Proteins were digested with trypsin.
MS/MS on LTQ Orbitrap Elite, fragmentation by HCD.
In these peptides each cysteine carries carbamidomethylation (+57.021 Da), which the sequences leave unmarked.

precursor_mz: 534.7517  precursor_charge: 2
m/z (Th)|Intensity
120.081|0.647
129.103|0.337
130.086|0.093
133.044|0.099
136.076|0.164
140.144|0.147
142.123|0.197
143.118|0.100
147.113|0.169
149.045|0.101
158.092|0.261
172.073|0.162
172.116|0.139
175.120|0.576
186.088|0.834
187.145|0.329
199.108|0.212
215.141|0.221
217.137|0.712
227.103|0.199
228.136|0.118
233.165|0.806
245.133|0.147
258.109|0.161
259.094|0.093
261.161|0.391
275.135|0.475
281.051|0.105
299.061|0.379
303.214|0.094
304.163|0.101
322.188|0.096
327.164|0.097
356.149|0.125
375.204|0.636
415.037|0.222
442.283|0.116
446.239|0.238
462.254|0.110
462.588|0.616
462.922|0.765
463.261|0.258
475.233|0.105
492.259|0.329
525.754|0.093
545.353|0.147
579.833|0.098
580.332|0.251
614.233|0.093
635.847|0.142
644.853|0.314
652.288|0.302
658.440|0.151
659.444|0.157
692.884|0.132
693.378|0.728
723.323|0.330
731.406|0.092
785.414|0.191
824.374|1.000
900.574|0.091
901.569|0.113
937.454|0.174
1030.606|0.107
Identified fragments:
175.120,y1
492.259,y4
652.288,y5
723.323,y6
824.374,y7
937.454,y8
245.133,b2
158.092,y1-NH3
475.233,y4-NH3
217.137,a2
525.754,precursor-H2O^2
133.044,C(cam) immonium
136.076,Y immonium
Peptide call: MLTACPGYR [confident]
Formula: C45H73N13O13S2; Calculated mass: 1067.4892 Da; Intensity explained: 25%; Bond coverage: 6 of 8; Measured neutral mass: 1067.489 Da